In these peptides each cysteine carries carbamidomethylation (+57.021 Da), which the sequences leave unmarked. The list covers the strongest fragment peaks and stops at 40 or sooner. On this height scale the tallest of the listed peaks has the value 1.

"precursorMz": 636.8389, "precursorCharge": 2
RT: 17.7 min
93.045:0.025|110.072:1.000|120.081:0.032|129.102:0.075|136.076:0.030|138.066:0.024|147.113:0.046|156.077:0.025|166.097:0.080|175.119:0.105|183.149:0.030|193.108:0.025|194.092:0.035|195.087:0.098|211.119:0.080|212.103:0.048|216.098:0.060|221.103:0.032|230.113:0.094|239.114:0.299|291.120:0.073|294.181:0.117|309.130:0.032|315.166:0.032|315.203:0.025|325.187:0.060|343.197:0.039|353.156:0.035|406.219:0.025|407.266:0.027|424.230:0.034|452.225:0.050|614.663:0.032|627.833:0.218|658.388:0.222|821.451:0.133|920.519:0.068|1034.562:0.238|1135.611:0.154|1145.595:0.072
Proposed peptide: HTNVYPLSSVR
Conf.: confident, 99%
Modified residues: none; Molecular formula: C56H89N17O17; Error: +0.8 ppm; Observed mass: 1271.663 Da; Residues the ladder does not order: P6-V10
Fragment assignments: 175.119 is y1; 658.388 is y6; 821.451 is y7; 920.519 is y8; 1034.562 is y9; 1135.611 is y10; 239.114 is b2; 353.156 is b3; 452.225 is b4; 221.103 is b2-H2O; 211.119 is a2; 424.230 is a4; 627.833 is p-H2O²⁺; 216.098 is int TN; 315.166 is int TNV; 110.072 is imm(H); 136.076 is imm(Y)

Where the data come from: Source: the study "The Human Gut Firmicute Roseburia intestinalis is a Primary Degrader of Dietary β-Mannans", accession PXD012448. Biological source: Roseburia intestinalis L1-82. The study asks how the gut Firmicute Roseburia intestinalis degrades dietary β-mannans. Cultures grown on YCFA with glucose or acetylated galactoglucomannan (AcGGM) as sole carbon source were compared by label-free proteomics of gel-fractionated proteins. Recorded for this sample: strain: L1-82; genome: PRJNA30005; medium: YCFA with 0.5% acetylated galactoglucomannan; time: mid-exponential phase. The digesting enzyme was trypsin. Fragmentation: HCD; instrument: Q Exactive.